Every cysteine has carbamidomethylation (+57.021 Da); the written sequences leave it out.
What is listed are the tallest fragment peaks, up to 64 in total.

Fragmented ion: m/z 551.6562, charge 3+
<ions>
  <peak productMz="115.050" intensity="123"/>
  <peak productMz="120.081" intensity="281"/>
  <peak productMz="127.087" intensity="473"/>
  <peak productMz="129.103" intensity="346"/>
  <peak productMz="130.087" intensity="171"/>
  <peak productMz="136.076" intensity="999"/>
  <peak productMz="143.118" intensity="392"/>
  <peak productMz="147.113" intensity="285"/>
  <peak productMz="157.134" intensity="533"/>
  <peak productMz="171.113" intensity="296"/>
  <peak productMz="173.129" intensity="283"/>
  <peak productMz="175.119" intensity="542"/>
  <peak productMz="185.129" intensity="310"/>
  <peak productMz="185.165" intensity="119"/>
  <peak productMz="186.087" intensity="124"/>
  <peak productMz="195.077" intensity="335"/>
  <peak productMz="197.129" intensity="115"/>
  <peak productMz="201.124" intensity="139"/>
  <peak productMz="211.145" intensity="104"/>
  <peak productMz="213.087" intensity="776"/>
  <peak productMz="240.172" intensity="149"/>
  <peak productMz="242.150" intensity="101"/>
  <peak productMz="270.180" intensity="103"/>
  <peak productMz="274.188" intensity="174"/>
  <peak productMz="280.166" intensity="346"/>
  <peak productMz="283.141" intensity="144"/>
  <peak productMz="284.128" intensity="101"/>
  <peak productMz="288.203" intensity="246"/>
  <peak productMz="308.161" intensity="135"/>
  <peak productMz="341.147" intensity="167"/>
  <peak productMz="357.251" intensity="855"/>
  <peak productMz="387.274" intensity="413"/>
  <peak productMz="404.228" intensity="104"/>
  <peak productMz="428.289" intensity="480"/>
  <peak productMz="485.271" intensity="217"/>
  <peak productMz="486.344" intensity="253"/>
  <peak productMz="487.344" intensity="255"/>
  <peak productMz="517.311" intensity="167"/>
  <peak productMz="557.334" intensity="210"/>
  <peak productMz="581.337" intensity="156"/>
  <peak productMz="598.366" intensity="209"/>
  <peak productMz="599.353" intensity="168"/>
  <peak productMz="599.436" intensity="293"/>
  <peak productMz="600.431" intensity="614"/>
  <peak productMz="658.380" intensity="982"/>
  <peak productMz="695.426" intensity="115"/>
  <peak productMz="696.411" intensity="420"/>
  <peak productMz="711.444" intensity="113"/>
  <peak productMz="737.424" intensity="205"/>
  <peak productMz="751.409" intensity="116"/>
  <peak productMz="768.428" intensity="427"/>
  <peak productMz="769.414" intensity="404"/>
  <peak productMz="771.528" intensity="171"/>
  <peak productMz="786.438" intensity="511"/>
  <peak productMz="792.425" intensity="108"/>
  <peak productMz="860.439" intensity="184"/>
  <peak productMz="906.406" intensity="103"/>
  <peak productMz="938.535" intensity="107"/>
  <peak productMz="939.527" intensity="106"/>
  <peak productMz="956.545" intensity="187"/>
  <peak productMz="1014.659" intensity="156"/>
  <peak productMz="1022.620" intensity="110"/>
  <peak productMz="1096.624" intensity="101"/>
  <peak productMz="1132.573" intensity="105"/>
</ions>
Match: ALEK[Carbamyl]IVGLQTEAPLK
Confidence: 0.90
PTMs: carbamylation on K4
Elemental formula: C74H129N19O23
Theoretical neutral mass: 1651.9509 Da
Intensity explained: 37%
Order taken from the database: A1-L2, E3-K4, I5-V6, G7-L8, P13-L14
Interpreted peaks: 147.113 y1, 357.251 y3, 428.289 y4, 557.334 y5, 658.380 y6, 786.438 y7, 956.545 y9, 185.129 b2, 485.271 b4, 129.103 y1-H2O, 130.087 y1-NH3, 768.428 y7-H2O, 769.414 y7-NH3, 938.535 y9-H2O, 939.527 y9-NH3, 581.337 b5-NH3, 737.424 b7-NH3, 157.134 a2

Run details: Sample from Enterobacter cloacae. Sample details: strain: ATCC 23355; material: cell lysate; extract: streptavidin enrichment of click-labelled proteins. Digestion of the proteins employed trypsin. Spectra from Q Exactive Plus. Fragments with a clear isotope pattern were recalculated as singly charged ions.